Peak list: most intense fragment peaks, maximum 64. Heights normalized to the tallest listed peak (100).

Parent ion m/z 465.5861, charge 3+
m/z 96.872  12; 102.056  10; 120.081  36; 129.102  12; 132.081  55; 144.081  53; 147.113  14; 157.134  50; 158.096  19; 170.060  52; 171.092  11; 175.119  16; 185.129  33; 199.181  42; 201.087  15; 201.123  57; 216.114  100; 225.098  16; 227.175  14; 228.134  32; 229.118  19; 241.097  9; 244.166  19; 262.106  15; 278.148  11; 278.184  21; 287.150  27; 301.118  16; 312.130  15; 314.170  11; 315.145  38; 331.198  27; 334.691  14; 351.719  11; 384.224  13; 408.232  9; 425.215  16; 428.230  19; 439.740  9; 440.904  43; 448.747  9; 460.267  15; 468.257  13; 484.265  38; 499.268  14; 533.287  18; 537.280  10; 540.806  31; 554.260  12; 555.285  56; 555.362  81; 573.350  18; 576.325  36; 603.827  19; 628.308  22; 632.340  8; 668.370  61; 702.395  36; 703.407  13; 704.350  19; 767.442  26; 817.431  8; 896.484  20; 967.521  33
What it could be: {"(+57.02)-WAIAEVLSHSPK": "90%"}
Theoretical neutral mass: 1393.7354 Da
Error: +0.8 ppm
Share of listed intensity explained: 56%
Backbone bonds with an ion: 11 of 11
Peak assignments:
m/z 96.872  12 none; 102.056  10 imm(E); 120.081  36 none; 129.102  12 y1-H2O; 132.081  55 none; 144.081  53 none; 147.113  14 y1; 157.134  50 int. AI-CO; 158.096  19 none; 170.060  52 none; 171.092  11 none; 175.119  16 none; 185.129  33 int. AI; 199.181  42 none; 201.087  15 int. AE; 201.123  57 int. LS; 216.114  100 a1; 225.098  16 int. SH; 227.175  14 none; 228.134  32 none; 229.118  19 int. EV; 241.097  9 none; 244.166  19 y2; 262.106  15 none; 278.148  11 y5++; 278.184  21 none; 287.150  27 a2; 301.118  16 none; 312.130  15 int. SHS; 314.170  11 y3-NH3; 315.145  38 b2; 331.198  27 y3; 334.691  14 y6++; 351.719  11 none; 384.224  13 y7++; 408.232  9 none; 425.215  16 int. LSHS; 428.230  19 b3; 439.740  9 y8-H2O++; 440.904  43 none; 448.747  9 y8++; 460.267  15 none; 468.257  13 y4; 484.265  38 y9++; 499.268  14 b4; 533.287  18 none; 537.280  10 y5-H2O; 540.806  31 y10++; 554.260  12 none; 555.285  56 y5; 555.362  81 none; 573.350  18 none; 576.325  36 y11++; 603.827  19 none; 628.308  22 b5; 632.340  8 none; 668.370  61 y6; 702.395  36 none; 703.407  13 none; 704.350  19 none; 767.442  26 y7; 817.431  8 none; 896.484  20 y8; 967.521  33 y9

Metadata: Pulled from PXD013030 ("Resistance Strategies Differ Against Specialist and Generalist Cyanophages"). Experimental condition: organism: Synechococcus; treatment: cyanophage infection. Enzyme used for proteolysis: trypsin. Measured on Q Exactive (HCD).